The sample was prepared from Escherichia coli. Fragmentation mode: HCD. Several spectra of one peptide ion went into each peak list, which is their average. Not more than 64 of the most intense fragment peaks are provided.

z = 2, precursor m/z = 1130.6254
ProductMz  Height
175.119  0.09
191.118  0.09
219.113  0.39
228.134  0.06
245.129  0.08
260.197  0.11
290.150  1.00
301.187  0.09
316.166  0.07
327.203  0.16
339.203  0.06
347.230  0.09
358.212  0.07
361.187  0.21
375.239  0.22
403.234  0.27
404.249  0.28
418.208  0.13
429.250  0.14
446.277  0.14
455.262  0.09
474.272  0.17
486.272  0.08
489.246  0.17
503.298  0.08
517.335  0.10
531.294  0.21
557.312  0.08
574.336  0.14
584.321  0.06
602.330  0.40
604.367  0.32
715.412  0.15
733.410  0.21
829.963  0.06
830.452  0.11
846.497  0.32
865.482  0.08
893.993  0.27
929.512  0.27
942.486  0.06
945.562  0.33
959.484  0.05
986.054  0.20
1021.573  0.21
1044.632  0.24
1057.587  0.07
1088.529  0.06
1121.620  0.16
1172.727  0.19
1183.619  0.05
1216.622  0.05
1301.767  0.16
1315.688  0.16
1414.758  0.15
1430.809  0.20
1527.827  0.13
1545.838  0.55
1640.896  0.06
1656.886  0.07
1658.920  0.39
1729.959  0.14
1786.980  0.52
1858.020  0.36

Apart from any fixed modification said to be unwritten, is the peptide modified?
No, none.

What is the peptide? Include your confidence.
FAALAGAIDEEKVVLESLGSIK
Match confidence: 99%

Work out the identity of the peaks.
{"191.118": "a2", "219.113": "b2", "260.197": "y2", "290.150": "b3", "327.203": "int(AALA)", "347.230": "y3", "375.239": "a4", "403.234": "b4", "404.249": "y4", "446.277": "a5", "474.272": "b5", "503.298": "a6", "517.335": "y5", "531.294": "b6", "574.336": "a7", "584.321": "b7-H2O", "602.330": "b7", "604.367": "y6", "715.412": "b8", "733.410": "y7", "829.963": "y15^2", "830.452": "y15^2 M+1", "846.497": "y8", "865.482": "y16^2", "893.993": "y17^2", "929.512": "y18^2", "945.562": "y9", "959.484": "b10", "986.054": "y19^2", "1021.573": "y20^2", "1044.632": "y10", "1088.529": "b11", "1121.620": "prec-H2O^2", "1172.727": "y11", "1216.622": "b12", "1301.767": "y12", "1315.688": "b13", "1414.758": "b14", "1430.809": "y13", "1545.838": "y14", "1656.886": "b16", "1658.920": "y15", "1729.959": "y16", "1786.980": "y17", "1858.020": "y18"}